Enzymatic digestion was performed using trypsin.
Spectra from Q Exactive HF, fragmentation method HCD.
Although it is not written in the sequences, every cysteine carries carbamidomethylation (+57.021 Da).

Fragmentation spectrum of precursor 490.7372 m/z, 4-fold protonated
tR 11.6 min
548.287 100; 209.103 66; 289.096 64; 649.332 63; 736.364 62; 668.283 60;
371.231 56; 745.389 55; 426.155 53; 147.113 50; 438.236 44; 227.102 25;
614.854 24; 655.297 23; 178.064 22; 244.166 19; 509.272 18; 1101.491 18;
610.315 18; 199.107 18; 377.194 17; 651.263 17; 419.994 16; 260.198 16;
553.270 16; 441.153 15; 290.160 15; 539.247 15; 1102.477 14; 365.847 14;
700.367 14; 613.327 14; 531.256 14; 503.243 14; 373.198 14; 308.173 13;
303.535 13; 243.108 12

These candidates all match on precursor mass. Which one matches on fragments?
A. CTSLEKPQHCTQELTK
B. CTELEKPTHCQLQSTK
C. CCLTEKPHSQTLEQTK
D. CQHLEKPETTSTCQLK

D, peptide CQHLEKPETTSTCQLK. Number of matched b and y ions: 1 for A, 1 for B, 1 for C and 9 for D.

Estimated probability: 99%
Fragment assignments: y4 (548.287); b2 (289.096); y5 (649.332); y6 (736.364); b5 (668.283); y3-NH3 (371.231); b3 (426.155); y1 (147.113); internal-PE (227.102); internal-PE-CO (199.107); b5-NH3 (651.263); y2 (260.198); b4 (539.247); y4-NH3 (531.256)